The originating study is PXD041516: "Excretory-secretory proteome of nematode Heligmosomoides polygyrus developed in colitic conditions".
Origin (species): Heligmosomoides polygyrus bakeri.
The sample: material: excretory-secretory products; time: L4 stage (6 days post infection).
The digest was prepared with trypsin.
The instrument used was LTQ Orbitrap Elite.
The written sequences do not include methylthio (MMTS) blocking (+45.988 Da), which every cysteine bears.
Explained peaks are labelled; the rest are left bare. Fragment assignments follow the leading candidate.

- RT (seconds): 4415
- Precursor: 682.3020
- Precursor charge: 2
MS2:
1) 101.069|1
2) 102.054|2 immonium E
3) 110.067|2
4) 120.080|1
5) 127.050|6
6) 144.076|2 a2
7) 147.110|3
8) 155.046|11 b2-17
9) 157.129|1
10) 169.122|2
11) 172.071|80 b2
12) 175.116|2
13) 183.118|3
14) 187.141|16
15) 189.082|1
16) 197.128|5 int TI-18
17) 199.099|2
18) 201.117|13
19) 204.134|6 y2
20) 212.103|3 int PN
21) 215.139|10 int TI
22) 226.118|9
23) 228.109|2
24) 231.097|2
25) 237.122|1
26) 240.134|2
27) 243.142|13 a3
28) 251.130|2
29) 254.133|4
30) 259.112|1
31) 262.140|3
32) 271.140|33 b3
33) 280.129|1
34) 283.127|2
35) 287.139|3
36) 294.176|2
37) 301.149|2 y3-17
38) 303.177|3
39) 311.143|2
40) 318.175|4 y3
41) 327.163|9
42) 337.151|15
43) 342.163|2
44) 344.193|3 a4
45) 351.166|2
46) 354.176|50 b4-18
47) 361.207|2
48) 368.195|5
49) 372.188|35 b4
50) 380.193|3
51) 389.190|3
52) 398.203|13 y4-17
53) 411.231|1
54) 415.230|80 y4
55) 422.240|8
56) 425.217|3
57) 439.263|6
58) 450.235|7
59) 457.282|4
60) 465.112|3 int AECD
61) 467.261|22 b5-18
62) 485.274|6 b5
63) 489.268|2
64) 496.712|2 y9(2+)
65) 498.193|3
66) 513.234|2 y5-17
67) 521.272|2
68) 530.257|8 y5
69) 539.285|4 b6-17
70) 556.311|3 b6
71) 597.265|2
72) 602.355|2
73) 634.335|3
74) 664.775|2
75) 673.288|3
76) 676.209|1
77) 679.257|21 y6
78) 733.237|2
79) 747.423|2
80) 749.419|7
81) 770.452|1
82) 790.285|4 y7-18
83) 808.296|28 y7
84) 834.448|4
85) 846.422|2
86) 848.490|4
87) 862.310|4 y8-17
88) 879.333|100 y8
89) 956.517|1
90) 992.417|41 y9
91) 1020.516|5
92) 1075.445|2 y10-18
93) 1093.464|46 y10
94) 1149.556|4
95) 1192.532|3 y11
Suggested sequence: GNVTIAECDPNGK (prob. 0.99)
Modified residues: only the fixed ones | Calculated mass: 1362.5908 Da | Share of listed intensity explained: 75% | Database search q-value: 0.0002 | From protein: Intermediate filament tail domain protein (HPBE_LOCUS4681, A0A3P7YBG6) | Residues: 427-439